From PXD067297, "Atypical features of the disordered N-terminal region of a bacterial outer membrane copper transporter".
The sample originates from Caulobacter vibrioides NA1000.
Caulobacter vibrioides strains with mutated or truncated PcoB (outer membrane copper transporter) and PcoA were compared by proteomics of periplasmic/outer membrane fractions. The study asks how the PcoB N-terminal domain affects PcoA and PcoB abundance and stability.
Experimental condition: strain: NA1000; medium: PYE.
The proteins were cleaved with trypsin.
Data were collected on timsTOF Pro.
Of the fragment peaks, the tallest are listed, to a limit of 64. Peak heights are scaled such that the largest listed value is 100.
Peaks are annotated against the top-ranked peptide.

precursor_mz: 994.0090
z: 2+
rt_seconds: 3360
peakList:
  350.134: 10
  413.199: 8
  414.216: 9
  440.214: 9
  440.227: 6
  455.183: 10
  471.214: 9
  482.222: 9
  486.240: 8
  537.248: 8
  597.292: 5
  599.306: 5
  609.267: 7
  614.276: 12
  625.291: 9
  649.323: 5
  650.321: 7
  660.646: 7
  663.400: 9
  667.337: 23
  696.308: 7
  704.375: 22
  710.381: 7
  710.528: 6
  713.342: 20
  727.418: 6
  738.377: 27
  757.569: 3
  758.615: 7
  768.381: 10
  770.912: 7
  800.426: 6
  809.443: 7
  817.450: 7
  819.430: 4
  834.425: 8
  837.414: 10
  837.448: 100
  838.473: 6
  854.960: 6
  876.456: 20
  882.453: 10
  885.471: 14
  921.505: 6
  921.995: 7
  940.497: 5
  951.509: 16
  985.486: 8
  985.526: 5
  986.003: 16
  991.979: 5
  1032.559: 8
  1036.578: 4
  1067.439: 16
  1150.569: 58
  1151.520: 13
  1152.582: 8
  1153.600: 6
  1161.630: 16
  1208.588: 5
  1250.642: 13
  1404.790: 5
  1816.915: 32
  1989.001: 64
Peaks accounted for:
b5 440.214
b7 625.291
a8 710.381
b8 738.377
y7 768.381
b16 2+ 770.912
b9-H2O 819.430
b9 837.448
b18-NH3 2+ 876.456
p-NH3 2+ 985.486
y11 1150.569
y18 1816.915
What it could be:
1. AVGPDGQLVPDAVHALLDAE (90%)
Elemental formula: C87H139N23O30
Precursor mass error: -1.2 ppm
Bond coverage: 7 of 19
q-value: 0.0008
Protein: HAD superfamily sugar phosphatase (CCNA_00742, A0A0H3C7P2)
Protein positions: 254-273
Stretches of unproven order: A1-V2, G3-D5, G6-Q7, P10-V13, H14-L16, L17-E20